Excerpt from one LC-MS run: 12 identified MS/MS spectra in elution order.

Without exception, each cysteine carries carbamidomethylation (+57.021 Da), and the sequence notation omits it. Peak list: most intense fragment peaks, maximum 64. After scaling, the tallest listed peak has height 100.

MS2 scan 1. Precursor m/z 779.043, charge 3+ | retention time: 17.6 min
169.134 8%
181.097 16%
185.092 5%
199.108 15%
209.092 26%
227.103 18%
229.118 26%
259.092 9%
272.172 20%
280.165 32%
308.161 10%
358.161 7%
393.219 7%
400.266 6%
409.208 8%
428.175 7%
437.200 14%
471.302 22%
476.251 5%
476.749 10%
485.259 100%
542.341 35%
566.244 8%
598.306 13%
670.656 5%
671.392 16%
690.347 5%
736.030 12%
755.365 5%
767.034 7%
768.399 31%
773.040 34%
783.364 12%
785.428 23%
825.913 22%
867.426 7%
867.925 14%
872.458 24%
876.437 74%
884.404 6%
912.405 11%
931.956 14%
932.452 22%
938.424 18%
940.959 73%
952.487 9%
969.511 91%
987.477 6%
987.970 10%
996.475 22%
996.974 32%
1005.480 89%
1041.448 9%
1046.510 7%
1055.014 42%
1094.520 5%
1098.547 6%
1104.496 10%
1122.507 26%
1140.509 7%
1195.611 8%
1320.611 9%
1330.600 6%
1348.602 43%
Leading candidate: EPVEETDRPSPEPSNEAAKPR, probability 0.99
Molecular formula: C97H155N29O38; Backbone bonds with an ion: 17 of 20
Fragment annotation: 485.259 (y9++), 969.511 (y9+), 1005.480 (y18++), 876.437 (y16++), 940.959 (y17++), 1348.602 (b12-H2O+), 1055.014 (y19++), 542.341 (y5+), 773.040 (precursor-H2O+++), 996.974 (y18-NH3++), 768.399 (y14++), 229.118 (VE internal), 1122.507 (b10-H2O+), 209.092 (b2-H2O+), 872.458 (y8+), 785.428 (y7+), 825.913 (y15++), 996.475 (y18-H2O++), 932.452 (y17-NH3++), 471.302 (y4+), 272.172 (y2+), 938.424 (b8-H2O+), 227.103 (b2+), 199.108 (a2+), 931.956 (y17-H2O++), 437.200 (b4-H2O+), 867.925 (y16-NH3++), 598.306 (y11++), 736.030 (y20+++), 308.161 (b3-H2O+), 476.749 (y9-NH3++), 259.092 (EE internal), 952.487 (y9-NH3+), 566.244 (b5-H2O+), 1195.611 (y11+), 393.219 (y7++), 358.161 (VEE internal), 1140.509 (b10+), 428.175 (EPSN internal), 867.426 (y16-H2O++), 400.266 (y3+), 1098.547 (y10+), 476.251 (y9-H2O++), 690.347 (y13++), 185.092 (PS internal), 670.656 (y18+++)

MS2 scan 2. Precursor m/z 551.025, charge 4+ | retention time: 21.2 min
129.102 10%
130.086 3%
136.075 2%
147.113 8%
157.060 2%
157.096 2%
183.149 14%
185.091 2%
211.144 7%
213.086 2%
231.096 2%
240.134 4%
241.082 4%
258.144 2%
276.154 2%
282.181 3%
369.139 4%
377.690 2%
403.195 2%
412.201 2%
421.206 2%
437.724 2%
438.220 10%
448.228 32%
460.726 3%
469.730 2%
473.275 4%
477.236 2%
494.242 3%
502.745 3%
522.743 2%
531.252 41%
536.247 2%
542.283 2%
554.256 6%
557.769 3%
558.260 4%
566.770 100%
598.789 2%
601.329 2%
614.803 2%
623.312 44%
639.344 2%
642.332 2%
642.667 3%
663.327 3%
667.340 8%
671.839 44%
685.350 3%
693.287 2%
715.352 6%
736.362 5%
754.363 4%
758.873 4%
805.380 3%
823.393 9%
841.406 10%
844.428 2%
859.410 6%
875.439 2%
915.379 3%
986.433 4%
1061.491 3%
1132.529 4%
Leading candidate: EEQKGLSSPLAGEGRAGGNSEK, probability 0.99
Molecular formula: C89H149N29O36; Backbone bonds with an ion: 11 of 21
Fragment annotation: 566.770 (y12++), 671.839 (y14++), 623.312 (y13++), 531.252 (y11++), 448.228 (y14+++), 183.149 (PL-CO internal), 438.220 (y9++), 129.102 (y1-H2O+), 841.406 (b8-H2O+), 667.340 (b6-H2O+), 147.113 (y1+), 211.144 (PL internal), 859.410 (b8+), 715.352 (y15++), 554.256 (b5-H2O+), 369.139 (b3-H2O+), 758.873 (y16++), 558.260 (y12-NH3++), 241.082 (b2-H2O+), 754.363 (b7-H2O+), 1132.529 (y12+), 130.086 (y1-NH3+), 502.745 (y10++), 1061.491 (y11+), 663.327 (y14-NH3++), 282.181 (PLA internal), 685.350 (b6+), 557.769 (y12-H2O++), 875.439 (y9+), 231.096 (a2+), 469.730 (b9-H2O++), 258.144 (y2-H2O+), 522.743 (y11-NH3++), 421.206 (b8-H2O++), 185.091 (SP internal), 276.154 (y2+), 614.803 (y13-NH3++), 477.236 (y4+), 157.096 (SP-CO internal), 377.690 (b7-H2O++)

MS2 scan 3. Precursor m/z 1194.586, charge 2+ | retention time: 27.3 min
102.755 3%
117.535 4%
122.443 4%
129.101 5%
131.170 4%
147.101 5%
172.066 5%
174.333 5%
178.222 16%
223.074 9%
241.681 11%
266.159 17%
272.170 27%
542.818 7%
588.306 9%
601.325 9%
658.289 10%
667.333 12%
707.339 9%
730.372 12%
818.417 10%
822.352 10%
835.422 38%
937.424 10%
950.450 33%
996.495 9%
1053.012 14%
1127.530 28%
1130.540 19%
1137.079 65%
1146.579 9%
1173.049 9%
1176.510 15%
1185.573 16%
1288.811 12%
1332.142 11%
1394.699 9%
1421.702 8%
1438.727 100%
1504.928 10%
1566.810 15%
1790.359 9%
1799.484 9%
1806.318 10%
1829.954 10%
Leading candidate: DPALCQHKPLTPQGDELSEPR, probability 0.90
Molecular formula: C101H162N30O35S; Backbone bonds with an ion: 9 of 20
Fragment annotation: 1438.727 (y13+), 1137.079 (y20++), 950.450 (b8+), 1127.530 (y10+), 272.170 (y2+), 266.159 (HK internal), 1185.573 (precursor-H2O++), 1566.810 (y14+), 1053.012 (y18++), 730.372 (y6+), 822.352 (b7+), 996.495 (y17++), 601.325 (y5+), 1421.702 (y13-NH3+)

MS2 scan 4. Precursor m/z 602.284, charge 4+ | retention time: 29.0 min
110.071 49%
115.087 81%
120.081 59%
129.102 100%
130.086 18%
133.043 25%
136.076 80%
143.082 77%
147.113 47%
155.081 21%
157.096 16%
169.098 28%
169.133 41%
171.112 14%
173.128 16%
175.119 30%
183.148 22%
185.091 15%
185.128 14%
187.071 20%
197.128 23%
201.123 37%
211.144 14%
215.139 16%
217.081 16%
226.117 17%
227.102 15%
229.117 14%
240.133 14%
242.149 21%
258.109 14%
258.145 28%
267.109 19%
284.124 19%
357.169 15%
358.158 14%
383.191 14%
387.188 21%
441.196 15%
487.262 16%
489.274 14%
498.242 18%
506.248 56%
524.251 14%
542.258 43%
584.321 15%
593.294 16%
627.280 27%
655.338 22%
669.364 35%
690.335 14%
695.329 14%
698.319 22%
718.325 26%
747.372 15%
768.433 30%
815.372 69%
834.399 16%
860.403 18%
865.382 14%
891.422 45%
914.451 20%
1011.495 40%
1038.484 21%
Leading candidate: AAADLSHGHYLSGDPVCLHEEK, probability 0.90
Molecular formula: C103H156N30O35S; Backbone bonds with an ion: 7 of 21
Fragment annotation: 129.102 (y1-H2O+), 115.087 (a2+), 136.076 (imm(Y)), 143.082 (b2+), 815.372 (y6+), 506.248 (y8++), 110.071 (imm(H)), 147.113 (y1+), 542.258 (y4+), 169.133 (PV-CO internal), 1011.495 (y8+), 201.123 (LS internal), 258.145 (y2-H2O+), 627.280 (y11-NH3++), 133.043 (imm(C(cam))), 197.128 (PV internal), 655.338 (y5+), 698.319 (b14++), 387.188 (y3-H2O+), 187.071 (AD internal), 267.109 (HE internal), 860.403 (b9+), 130.086 (y1-NH3+), 173.128 (LS-CO internal), 258.109 (AAD internal), 229.117 (DL internal), 524.251 (y4-H2O+)

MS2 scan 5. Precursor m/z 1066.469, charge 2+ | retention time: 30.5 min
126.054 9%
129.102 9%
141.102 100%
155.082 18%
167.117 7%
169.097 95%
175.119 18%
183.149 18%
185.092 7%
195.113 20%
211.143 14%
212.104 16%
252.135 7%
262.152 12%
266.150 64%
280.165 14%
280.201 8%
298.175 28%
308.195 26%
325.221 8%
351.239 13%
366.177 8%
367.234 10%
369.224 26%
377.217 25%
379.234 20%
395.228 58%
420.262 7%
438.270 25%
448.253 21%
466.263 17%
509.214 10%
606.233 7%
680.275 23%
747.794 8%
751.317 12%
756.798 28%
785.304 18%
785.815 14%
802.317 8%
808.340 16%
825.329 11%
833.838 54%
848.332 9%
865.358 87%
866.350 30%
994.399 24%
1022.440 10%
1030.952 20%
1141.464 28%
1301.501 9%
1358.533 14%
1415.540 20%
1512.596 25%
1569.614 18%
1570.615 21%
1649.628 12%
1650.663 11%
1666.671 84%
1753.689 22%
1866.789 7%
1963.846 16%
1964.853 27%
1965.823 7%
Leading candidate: APPLSPGPGGCFEGGAGNCSSR, probability 0.99
Molecular formula: C87H134N28O31S2; Backbone bonds with an ion: 19 of 21
Fragment annotation: 141.102 (a2+), 169.097 (b2+), 865.358 (y9+), 1666.671 (y17+), 266.150 (b3+), 395.228 (PPLS internal), 833.838 (y17++), 756.798 (y15++), 298.175 (PLS internal), 1141.464 (y11+), 1964.853 (y20+ isotope), 308.195 (PPL internal), 438.270 (a5+), 1512.596 (y15+), 994.399 (y10+), 680.275 (y6+), 1753.689 (y18+), 1570.615 (y16+ isotope), 448.253 (b5-H2O+), 1030.952 (y21++), 1415.540 (y14+), 379.234 (b4+), 195.113 (PP internal), 1569.614 (y16+), 175.119 (y1+), 155.082 (PG internal), 785.304 (y16++), 183.149 (PL-CO internal), 466.263 (b5+), 808.340 (y8+), 212.104 (GPG internal), 1963.846 (y20+), 280.165 (PLS-H2O internal), 1358.533 (y13+), 211.143 (PL internal), 351.239 (a4+), 1649.628 (y17-NH3+), 751.317 (y7+), 262.152 (y2+), 825.329 (y17-NH3++), 1022.440 (y21-NH3++), 509.214 (y4+), 1301.501 (y12+), 848.332 (y9-NH3+), 747.794 (y15-H2O++), 366.177 (PGPGG internal), 167.117 (PP-CO internal), 606.233 (y5-NH3+), 252.135 (PGP internal), 185.092 (SP internal), 1866.789 (y19+)

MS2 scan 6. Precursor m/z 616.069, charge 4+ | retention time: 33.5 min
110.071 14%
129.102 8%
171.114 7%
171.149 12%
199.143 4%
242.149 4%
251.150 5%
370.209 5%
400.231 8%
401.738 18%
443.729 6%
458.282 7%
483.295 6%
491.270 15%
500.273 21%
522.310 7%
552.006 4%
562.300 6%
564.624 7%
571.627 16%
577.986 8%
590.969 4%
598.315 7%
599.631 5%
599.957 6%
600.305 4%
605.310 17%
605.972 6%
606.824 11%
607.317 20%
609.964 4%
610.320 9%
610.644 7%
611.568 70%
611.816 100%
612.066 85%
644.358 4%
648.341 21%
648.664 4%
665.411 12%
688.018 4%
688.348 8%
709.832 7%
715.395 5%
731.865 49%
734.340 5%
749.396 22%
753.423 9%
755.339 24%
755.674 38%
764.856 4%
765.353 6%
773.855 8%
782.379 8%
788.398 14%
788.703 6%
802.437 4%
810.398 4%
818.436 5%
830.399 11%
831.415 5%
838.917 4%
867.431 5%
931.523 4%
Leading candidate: RQPGLLHLQSCGDLHTFTPAGR, probability 0.90
Molecular formula: C106H169N35O31S; Backbone bonds with an ion: 9 of 21
Fragment annotation: 611.816 (precursor-NH3++++), 612.066 (precursor-NH3++++ isotope), 611.568 (precursor-H2O++++), 731.865 (b13++), 749.396 (y7+), 648.341 (y6+), 500.273 (y9++), 401.738 (b7++), 605.310 (b16+++), 571.627 (b15+++), 491.270 (y9-H2O++), 110.071 (imm(H)), 665.411 (b6+), 830.399 (y15++), 688.348 (b18+++ isotope), 400.231 (y4+), 773.855 (y14++), 171.114 (GL internal), 522.310 (b9++), 458.282 (b8++), 709.832 (y13++), 443.729 (y8++), 765.353 (y14-NH3++), 251.150 (LH internal), 688.018 (b18+++), 242.149 (LQ internal), 764.856 (y14-H2O++)

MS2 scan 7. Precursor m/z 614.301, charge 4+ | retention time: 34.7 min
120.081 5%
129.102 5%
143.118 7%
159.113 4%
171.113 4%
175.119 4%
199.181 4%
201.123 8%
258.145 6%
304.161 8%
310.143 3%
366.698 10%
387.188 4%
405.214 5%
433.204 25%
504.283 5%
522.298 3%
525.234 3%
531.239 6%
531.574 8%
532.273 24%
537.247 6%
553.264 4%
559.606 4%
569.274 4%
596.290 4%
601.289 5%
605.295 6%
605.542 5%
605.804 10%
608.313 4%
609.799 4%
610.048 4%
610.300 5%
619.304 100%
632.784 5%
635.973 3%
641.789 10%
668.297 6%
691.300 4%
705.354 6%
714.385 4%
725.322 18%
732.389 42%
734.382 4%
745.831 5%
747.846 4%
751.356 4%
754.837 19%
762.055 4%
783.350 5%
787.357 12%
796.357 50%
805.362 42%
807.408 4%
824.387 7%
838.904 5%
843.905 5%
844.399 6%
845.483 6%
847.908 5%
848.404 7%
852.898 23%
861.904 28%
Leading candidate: EVKEEAGLHCEPETLLSVEER, probability 0.90
Molecular formula: C103H168N28O39S; Backbone bonds with an ion: 9 of 20
Fragment annotation: 619.304 (y5+), 796.357 (b14-H2O++), 805.362 (b14++), 732.389 (y6+), 861.904 (b15++), 433.204 (y3+), 532.273 (y4+), 852.898 (b15-H2O++), 754.837 (b13++), 641.789 (b11++), 366.698 (y6++), 201.123 (a2+), 304.161 (y2+), 848.404 (y14-NH3++ isotope), 143.118 (GL-CO internal), 258.145 (KE internal), 537.247 (b14+++), 610.300 (precursor-NH3++++ isotope), 847.908 (y14-NH3++), 745.831 (b13-H2O++), 601.289 (y5-H2O+), 632.784 (b11-H2O++), 610.048 (precursor-NH3++++), 171.113 (GL internal), 714.385 (y6-H2O+), 175.119 (y1+), 609.799 (precursor-H2O++++), 387.188 (KEE internal)

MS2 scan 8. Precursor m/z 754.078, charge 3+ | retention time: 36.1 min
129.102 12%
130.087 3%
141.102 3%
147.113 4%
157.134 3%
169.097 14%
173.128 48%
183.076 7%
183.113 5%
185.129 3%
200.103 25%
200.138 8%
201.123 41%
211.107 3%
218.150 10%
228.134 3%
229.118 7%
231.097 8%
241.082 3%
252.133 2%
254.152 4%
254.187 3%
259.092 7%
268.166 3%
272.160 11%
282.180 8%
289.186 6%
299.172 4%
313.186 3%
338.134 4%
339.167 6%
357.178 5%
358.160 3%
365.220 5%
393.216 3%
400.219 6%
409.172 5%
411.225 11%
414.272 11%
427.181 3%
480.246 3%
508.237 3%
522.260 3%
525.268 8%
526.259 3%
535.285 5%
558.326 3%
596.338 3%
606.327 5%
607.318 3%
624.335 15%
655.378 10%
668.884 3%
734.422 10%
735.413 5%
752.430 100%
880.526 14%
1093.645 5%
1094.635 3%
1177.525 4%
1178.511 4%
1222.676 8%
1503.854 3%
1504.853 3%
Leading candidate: SLAQVEEPAIENVKPPGSPVAK, probability 0.99
Molecular formula: C100H166N26O33; Backbone bonds with an ion: 13 of 21
Fragment annotation: 752.430 (y8+), 173.128 (a2+), 201.123 (b2+), 200.103 (AQ internal), 624.335 (PAIENV internal), 880.526 (y9+), 169.097 (PA internal), 129.102 (y1-H2O+), 411.225 (EPAI internal), 414.272 (y4+), 272.160 (b3+), 734.422 (y8-H2O+), 218.150 (y2+), 655.378 (y7+), 231.097 (EE-CO internal), 282.180 (PAI internal), 1222.676 (y12+), 200.138 (y2-H2O+), 525.268 (PAIEN internal), 259.092 (EE internal), 229.118 (VE internal), 400.219 (b4+), 339.167 (PPGS internal), 357.178 (QVE internal), 183.113 (b2-H2O+), 535.285 (PPGSPV internal), 1093.645 (y11+), 147.113 (y1+), 254.152 (b3-H2O+), 299.172 (AQV internal), 228.134 (QV internal), 141.102 (PA-CO internal), 241.082 (EE-H2O internal), 268.166 (PVA internal), 427.181 (EEPA internal), 358.160 (VEE internal), 157.134 (LA-CO internal), 1504.853 (y15+ isotope), 130.087 (y1-NH3+), 1503.854 (y15+), 211.107 (VE-H2O internal), 313.186 (LAQ internal), 558.326 (y6+), 185.129 (LA internal), 252.133 (PPG internal)

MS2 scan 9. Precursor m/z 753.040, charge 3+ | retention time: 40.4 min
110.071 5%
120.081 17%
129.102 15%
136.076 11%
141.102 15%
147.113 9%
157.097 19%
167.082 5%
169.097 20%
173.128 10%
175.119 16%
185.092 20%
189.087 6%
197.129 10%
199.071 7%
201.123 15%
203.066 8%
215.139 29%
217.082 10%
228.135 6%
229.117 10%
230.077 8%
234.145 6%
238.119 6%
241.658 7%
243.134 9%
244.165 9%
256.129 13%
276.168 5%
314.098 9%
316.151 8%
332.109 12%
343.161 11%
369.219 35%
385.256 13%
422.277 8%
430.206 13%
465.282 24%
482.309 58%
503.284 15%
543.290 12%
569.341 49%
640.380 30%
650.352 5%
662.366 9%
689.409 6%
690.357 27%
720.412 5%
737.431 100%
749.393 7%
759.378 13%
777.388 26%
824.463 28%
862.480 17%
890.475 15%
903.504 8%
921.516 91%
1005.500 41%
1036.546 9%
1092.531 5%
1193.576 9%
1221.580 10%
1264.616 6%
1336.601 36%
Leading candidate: TGRDLFSLDSEDPSPASPPLR, probability 0.99
Molecular formula: C97H153N27O35; Backbone bonds with an ion: 16 of 20
Fragment annotation: 737.431 (y7+), 921.516 (y9+), 482.309 (y4+), 569.341 (y5+), 1005.500 (b9+), 1336.601 (b12+), 369.219 (y7++), 640.380 (y6+), 824.463 (y8+), 690.357 (b6+), 777.388 (b7+), 465.282 (y4-NH3+), 185.092 (PS internal), 169.097 (PA internal), 157.097 (PS-CO internal), 120.081 (imm(F)), 862.480 (a8+), 175.119 (y1+), 201.123 (SL internal), 141.102 (PA-CO internal), 890.475 (b8+), 759.378 (b7-H2O+), 256.129 (SPA internal), 385.256 (y3+), 430.206 (b4+), 332.109 (DSE internal), 543.290 (b5+), 343.161 (SPAS internal), 1221.580 (b11+), 229.117 (DL internal), 217.082 (SE internal), 173.128 (SL-CO internal), 1036.546 (y10+), 662.366 (a6+), 1193.576 (a11+), 314.098 (DSE-H2O internal), 903.504 (y9-H2O+), 316.151 (SLD internal), 203.066 (DS internal), 241.658 (y4++), 749.393 (a7+), 199.071 (SE-H2O internal), 238.119 (SPA-H2O internal), 189.087 (SE-CO internal), 1092.531 (b10+), 276.168 (y5-H2O++), 167.082 (PS-H2O internal)

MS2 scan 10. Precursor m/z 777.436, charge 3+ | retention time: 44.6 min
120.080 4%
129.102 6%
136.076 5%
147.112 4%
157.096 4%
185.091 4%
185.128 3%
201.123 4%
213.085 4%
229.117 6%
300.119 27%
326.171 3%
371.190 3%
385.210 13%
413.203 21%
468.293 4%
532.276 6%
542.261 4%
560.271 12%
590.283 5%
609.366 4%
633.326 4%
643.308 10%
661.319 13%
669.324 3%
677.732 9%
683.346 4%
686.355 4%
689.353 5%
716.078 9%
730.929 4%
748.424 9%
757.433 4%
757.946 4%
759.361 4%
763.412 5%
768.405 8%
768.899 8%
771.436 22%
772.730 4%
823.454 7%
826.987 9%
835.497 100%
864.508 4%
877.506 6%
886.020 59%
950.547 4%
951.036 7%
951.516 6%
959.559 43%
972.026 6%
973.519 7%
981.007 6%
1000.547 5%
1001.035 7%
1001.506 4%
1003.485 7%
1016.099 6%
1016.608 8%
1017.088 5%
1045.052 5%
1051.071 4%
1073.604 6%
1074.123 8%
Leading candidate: SPDLFTPLSRPPSPLSLPRPR, probability 0.90
Molecular formula: C106H172N30O29; Backbone bonds with an ion: 7 of 20
Fragment annotation: 835.497 (y15++), 886.020 (y16++), 959.559 (y17++), 300.119 (b3+), 771.436 (precursor-H2O+++), 413.203 (b4+), 661.319 (b6+), 385.210 (a4+), 560.271 (b5+), 643.308 (b6-H2O+), 677.732 (y18+++), 826.987 (y15-NH3++), 716.078 (y19+++), 748.424 (y20+++), 1016.608 (y18++ isotope), 951.036 (y17-NH3++), 1073.604 (y19++), 532.276 (a5+), 877.506 (y16-NH3++), 1016.099 (y18++), 229.117 (DL internal), 120.080 (imm(F)), 157.096 (a2+), 542.261 (b5-H2O+), 633.326 (a6+), 201.123 (LS internal), 185.091 (b2+), 950.547 (y17-H2O++), 213.085 (PD internal), 468.293 (y8++), 326.171 (PDL internal)

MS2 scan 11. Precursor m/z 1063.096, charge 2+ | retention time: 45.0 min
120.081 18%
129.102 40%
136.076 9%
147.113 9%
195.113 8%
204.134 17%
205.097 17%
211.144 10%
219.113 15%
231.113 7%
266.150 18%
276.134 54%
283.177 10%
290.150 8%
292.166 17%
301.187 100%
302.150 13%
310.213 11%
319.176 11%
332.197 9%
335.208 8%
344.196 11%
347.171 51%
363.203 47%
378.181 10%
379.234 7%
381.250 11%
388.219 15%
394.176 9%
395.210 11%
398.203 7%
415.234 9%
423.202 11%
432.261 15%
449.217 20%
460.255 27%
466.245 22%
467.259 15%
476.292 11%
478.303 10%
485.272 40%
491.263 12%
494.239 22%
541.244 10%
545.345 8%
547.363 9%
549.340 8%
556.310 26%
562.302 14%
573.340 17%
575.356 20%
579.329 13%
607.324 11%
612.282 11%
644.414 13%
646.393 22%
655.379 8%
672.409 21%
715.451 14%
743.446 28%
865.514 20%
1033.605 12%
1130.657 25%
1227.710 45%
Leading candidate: FGAFALYKPPPAPLVAPSPGK, probability 0.99
Molecular formula: C105H157N23O24; Backbone bonds with an ion: 16 of 20
Fragment annotation: 301.187 (y3+), 276.134 (b3+), 347.171 (GAFA internal), 363.203 (PPPA internal), 1227.710 (y13+), 485.272 (y5+), 129.102 (y1-H2O+), 460.255 (PPPAP internal), 556.310 (y6+), 1130.657 (y12+), 466.245 (a5+), 494.239 (b5+), 865.514 (y9+), 575.356 (PPAPLV internal), 266.150 (PPA internal), 120.081 (imm(F)), 204.134 (y2+), 573.340 (PPPAPL internal), 292.166 (YK internal), 205.097 (b2+), 388.219 (y4+), 467.259 (y5-H2O+), 219.113 (AF internal), 579.329 (a6+), 1033.605 (y11+), 395.210 (a4+), 381.250 (APLV internal), 310.213 (PLV internal), 607.324 (b6+), 423.202 (b4+), 211.144 (PL internal), 283.177 (y3-H2O+), 478.303 (PAPLV internal), 332.197 (FAL internal), 147.113 (y1+), 136.076 (imm(Y)), 549.340 (PAPLVA internal), 655.379 (y7+), 290.150 (AFA internal), 195.113 (PP internal), 379.234 (PAPL internal)

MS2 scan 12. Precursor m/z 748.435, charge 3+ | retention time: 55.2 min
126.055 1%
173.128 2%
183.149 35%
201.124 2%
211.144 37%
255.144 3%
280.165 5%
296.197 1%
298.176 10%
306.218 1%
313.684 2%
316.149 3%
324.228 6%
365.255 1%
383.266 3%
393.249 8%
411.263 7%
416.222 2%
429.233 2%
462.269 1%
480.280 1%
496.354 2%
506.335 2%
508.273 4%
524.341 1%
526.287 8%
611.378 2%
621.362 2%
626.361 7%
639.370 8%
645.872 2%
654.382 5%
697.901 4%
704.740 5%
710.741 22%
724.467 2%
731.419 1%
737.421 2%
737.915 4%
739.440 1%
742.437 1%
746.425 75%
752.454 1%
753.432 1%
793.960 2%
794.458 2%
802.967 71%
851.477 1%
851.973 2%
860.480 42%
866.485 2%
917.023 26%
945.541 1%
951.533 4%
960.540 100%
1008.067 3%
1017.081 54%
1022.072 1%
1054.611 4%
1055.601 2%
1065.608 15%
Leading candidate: LPLSLDLPSPRPFALPLGSPR, probability 0.99
Molecular formula: C105H171N27O27; Backbone bonds with an ion: 13 of 20
Fragment annotation: 960.540 (y18++), 746.425 (y14++), 802.967 (y15++), 1017.081 (y19++), 860.480 (y16++), 211.144 (b2+), 183.149 (a2+), 917.023 (y17++), 710.741 (y20+++), 1065.608 (y20++), 298.176 (PLS internal), 639.370 (b6+), 526.287 (PLSLD internal), 393.249 (b4-H2O+), 411.263 (b4+), 626.361 (y6+), 324.228 (b3+), 280.165 (PLS-H2O internal), 654.382 (y12++), 737.915 (y14-NH3++), 951.533 (y18-H2O++), 1054.611 (y10+), 697.901 (y13++), 383.266 (a4+), 255.144 (y2-NH3+), 316.149 (SLD internal), 1008.067 (y19-H2O++), 794.458 (y15-NH3++), 201.124 (LS internal), 429.233 (LSLD internal), 737.421 (y14-H2O++), 416.222 (y4+), 313.684 (y6++), 851.973 (y16-NH3++), 173.128 (LS-CO internal), 621.362 (b6-H2O+), 793.960 (y15-H2O++), 506.335 (b5-H2O+), 611.378 (a6+), 645.872 (y12-NH3++), 739.440 (y7+), 742.437 (precursor-H2O+++), 306.218 (b3-H2O+), 851.477 (y16-H2O++), 524.341 (b5+), 752.454 (b7+)

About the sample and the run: Recorded for this sample: run type: standard. For these spectra the fragmentation method was HCD. These are synthetic peptides, not a digest.